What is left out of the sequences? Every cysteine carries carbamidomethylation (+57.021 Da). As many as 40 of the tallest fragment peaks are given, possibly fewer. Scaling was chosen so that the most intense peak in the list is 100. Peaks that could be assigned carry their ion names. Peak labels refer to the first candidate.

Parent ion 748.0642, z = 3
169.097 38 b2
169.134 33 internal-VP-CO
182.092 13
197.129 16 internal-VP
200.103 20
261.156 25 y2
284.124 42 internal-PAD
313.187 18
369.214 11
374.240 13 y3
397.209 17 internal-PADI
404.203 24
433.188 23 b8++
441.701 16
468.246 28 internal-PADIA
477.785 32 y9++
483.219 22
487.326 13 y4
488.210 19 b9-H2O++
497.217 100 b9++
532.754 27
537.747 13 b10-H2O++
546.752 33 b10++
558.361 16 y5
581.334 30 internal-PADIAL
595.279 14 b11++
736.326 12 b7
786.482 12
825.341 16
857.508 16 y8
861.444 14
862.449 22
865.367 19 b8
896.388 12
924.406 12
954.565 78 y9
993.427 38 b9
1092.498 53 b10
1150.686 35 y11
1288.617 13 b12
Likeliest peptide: PATEEAHEQVPVPADIALLNK (99%)
Modifications: none
Elemental formula: C99H160N26O33
Intensity explained: 76%
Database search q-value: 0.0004
Observed mass: 2241.171 Da

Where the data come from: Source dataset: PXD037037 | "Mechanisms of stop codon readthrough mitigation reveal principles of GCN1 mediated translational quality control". Species listed for the study: Caenorhabditis elegans and Homo sapiens. Proteins were digested with trypsin. Tandem mass spectra were obtained on Q Exactive HF by means of HCD fragmentation.